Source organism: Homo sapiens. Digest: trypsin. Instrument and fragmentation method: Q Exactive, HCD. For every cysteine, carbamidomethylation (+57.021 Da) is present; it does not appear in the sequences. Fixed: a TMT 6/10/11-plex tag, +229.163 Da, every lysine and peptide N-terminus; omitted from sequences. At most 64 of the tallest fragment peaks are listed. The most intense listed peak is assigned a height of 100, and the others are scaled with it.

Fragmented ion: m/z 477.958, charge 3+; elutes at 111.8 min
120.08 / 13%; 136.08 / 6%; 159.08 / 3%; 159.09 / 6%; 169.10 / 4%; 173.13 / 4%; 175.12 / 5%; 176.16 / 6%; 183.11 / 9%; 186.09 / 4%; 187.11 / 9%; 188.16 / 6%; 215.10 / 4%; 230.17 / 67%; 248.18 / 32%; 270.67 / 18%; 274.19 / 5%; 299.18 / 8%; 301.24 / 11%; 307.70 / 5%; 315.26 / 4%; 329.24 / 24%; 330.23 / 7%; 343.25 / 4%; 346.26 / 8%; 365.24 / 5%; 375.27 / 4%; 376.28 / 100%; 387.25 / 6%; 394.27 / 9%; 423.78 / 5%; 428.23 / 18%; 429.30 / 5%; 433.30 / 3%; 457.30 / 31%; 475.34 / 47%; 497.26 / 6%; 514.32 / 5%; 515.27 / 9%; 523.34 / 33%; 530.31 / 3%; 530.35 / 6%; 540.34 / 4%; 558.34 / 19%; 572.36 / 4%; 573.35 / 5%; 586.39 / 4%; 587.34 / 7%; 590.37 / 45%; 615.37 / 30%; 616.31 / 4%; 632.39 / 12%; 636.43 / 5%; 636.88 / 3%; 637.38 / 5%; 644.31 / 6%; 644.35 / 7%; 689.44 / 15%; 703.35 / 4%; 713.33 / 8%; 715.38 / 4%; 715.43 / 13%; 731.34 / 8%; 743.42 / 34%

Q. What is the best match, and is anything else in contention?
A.
1) VQTGQVDVK (prob. 0.99)

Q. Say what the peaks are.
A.
m/z 159.08: int(TG)
m/z 186.09: int(GQ)
m/z 187.11: int(VD-CO)
m/z 215.10: int(VD)
m/z 230.17: intact tag
m/z 301.24: a(1)+
m/z 329.24: b(1)+
m/z 376.28: y(1)+
m/z 429.30: a(2)+
m/z 457.30: b(2)+
m/z 475.34: y(2)+
m/z 530.35: a(3)+
m/z 540.34: b(3)-H2O+
m/z 558.34: b(3)+
m/z 572.36: y(3)-H2O+
m/z 573.35: y(3)-NH3+
m/z 590.37: y(3)+
m/z 615.37: b(4)+
m/z 689.44: y(4)+
m/z 715.43: a(5)+
m/z 743.42: b(5)+

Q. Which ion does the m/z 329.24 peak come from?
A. The ion observed at m/z 329.24 is b(1)+. It represents the first residue (V), charge 1+.

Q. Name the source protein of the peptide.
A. Protein AHNAK2 (AHNAK2, Q8IVF2), residues 2047 to 2055.

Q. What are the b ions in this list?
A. b1, b2, b3, b4 and b5.